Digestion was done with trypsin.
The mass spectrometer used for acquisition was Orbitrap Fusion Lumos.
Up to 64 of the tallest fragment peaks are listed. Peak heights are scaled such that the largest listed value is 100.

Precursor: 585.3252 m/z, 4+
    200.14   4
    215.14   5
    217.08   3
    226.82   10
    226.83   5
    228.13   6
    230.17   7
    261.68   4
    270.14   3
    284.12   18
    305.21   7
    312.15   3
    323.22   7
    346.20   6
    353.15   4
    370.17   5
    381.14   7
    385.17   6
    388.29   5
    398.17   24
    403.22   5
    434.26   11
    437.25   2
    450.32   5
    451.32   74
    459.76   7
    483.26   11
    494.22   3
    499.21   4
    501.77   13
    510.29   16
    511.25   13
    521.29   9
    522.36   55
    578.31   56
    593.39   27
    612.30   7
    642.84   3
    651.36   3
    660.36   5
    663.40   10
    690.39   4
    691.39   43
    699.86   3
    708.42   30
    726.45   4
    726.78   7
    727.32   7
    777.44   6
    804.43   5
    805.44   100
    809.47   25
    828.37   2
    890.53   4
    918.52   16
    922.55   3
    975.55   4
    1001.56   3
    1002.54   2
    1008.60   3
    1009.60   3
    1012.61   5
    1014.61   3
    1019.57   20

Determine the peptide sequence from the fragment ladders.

For precursor m/z 585.3252 and charge 4+: neutral mass 2337.272 Da.

y series | from C-terminus | start H2O + H+ (19.018):
y1 451.32: +432.30 = K(+304.21)
y2 522.36: +71.04 = A
y3 593.39: +71.03 = A
y4 708.42: +115.03 = D
y5 809.47: +101.05 = T
y6 922.55: +113.08 = L/I
Final y -> MH+: 1415.73 = an unresolved gap

b-ion series, N-terminus onward, starting at 1.007 (a proton):
b1 434.26: +433.25 = E with the terminal +304.21
b2 521.29: +87.03 = S
b3 578.31: +57.02 = G
b4 691.39: +113.08 = L/I
b5 805.44: +114.05 = N
b6 918.52: +113.08 = L/I
b7 1019.57: +101.05 = T

From b 1019.57, y 922.55 and the neutral mass: 397.17 = an unresolved gap

Reading, N- to C-terminus: [TMTpro]-ESGLNLT[gap 397.17]LTDAAK[TMTpro] (unresolved stretches are given as masses). L stands for leucine or isoleucine, which have the same mass.

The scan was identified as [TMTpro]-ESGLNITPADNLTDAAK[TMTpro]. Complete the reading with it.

397.17 Da is PADN, whose residues add up to 397.160.
The whole peptide comes to 2337.267 Da, against 2337.272 measured.

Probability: 99%
Peak annotations:
y1	451.32
y2	522.36
y2^2	261.68
y3	593.39
y4	708.42
y5	809.47
y6	922.55
y10^2	660.36
b1	434.26
b2	521.29
b3	578.31
b4	691.39
b5	805.44
b6	918.52
b7	1019.57
y4-NH3^2	346.20
y7-NH3^2	510.29
y10-H2O^2	651.36
b7-H2O	1001.56
b7-NH3	1002.54
a4	663.40
a5	777.44
a6	890.53
int. LN-CO	200.14
int. IT	215.14
int. TD	217.08
int. LN	228.13
int. TPA	270.14
int. PAD	284.12
int. TPAD	385.17
int. PADN	398.17
int. PADNL	511.25
int. PADNLT	612.30
whole tag	305.21